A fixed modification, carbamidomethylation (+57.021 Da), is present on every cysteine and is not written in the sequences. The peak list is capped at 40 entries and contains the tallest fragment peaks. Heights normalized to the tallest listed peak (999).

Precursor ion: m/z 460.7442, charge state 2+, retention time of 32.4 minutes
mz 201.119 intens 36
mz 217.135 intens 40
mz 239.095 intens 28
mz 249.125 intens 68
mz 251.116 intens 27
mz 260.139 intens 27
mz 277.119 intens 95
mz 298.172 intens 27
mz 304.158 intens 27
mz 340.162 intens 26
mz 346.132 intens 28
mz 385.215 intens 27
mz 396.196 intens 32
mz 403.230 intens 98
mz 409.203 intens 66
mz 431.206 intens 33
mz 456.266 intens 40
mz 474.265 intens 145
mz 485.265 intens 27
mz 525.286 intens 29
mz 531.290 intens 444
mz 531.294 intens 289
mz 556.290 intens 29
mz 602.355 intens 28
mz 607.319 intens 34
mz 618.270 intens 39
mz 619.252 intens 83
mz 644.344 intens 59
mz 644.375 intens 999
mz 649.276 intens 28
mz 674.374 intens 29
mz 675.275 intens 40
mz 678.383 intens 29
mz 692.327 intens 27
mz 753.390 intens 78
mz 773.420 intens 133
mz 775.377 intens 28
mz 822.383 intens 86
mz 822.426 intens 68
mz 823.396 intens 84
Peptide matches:
1) FEIGAVER (prob. 99%)
PTMs: none
Elemental formula: C41H65N11O13
Precursor error: -2.7 ppm
Matched intensity: 57%
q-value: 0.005
Termini: one end was not made by the enzyme
Order taken from the database: E7-R8
Ion assignments: 249.125 = a2, 277.119 = b2, 304.158 = y2, 385.215 = y3-18, 403.230 = y3, 474.265 = y4, 531.290 = y5, 644.375 = y6, 773.420 = y7

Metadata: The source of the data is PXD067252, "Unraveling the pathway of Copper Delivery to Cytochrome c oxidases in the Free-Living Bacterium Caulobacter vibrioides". The material is from Caulobacter vibrioides NA1000. Conditions of this sample: strain: NA1000; material: whole cells. Protease used: trypsin. Which instrument? timsTOF Pro.